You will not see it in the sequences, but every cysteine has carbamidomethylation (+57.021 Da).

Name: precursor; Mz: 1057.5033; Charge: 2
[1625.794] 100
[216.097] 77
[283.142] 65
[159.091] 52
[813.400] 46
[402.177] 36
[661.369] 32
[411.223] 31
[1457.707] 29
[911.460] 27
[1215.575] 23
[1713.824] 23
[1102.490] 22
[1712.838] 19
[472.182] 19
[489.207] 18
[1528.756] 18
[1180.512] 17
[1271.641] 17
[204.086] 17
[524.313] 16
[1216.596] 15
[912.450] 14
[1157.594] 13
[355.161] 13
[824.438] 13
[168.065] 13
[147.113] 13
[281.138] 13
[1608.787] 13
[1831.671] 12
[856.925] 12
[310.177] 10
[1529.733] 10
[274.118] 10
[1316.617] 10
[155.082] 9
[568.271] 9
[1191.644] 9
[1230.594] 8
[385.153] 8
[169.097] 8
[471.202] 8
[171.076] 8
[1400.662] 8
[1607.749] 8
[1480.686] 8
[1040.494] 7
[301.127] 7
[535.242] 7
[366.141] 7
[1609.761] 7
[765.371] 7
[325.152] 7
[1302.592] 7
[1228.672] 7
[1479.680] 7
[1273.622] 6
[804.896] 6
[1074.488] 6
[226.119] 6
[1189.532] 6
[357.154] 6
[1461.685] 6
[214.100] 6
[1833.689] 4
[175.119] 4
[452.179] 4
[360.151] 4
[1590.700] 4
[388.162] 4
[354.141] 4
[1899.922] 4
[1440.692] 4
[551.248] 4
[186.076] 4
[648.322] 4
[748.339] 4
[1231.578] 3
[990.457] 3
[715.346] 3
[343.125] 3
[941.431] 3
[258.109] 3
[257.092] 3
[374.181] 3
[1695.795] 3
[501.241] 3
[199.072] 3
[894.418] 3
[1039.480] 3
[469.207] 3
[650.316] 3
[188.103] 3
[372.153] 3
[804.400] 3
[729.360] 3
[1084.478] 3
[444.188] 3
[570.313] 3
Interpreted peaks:
147.113,y1
310.177,y2
411.223,y3
524.313,y4
661.369,y5
824.438,y6
911.460,y7
1157.594,y9
1271.641,y10
1400.662,y11
1457.707,y12
729.360,y12^2+
1528.756,y13
1625.794,y14
813.400,y14^2+
1712.838,y15
856.925,y15^2+
216.097,b2
402.177,b3
489.207,b4
1590.700,b14
894.418,y7-17
1440.692,y12-17
1608.787,y14-17
804.400,y14-18^2+
804.896,y14-17^2+
1695.795,y15-17
941.431,y16-17^2+
199.072,b2-17
385.153,b3-17
471.202,b4-18
472.182,b4-17
188.103,a2
374.181,a3
169.097,int PA
226.119,int PAG
258.109,int AGE
274.118,int WS
301.127,int NW
355.161,int PAGE
372.153,int AGEN
388.162,int NWS
469.207,int PAGEN
568.271,int PAGENV
159.091,Imm-W
What it could be:
* TNWSPAGENVFSYHITYK (confidence 99%)
Formula: C98H136N24O29; Error: +0.7 ppm; Matched intensity: 61%; Cleavages seen: 15 of 17; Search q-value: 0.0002; Protein: Collagen alpha-1(XII) chain (COL12A1, Q99715); Measured neutral mass: 2112.992 Da

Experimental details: Organism: Homo sapiens. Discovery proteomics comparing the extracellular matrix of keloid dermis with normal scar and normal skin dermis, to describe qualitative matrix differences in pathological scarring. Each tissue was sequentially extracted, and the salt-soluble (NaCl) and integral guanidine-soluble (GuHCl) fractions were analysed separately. Conditions of this sample: material: dermis (de-epithelialized skin); extract: 0.5 M sodium chloride (loosely bound ECM fraction). Enzyme used for proteolysis: trypsin. Analysis was carried out on Q Exactive.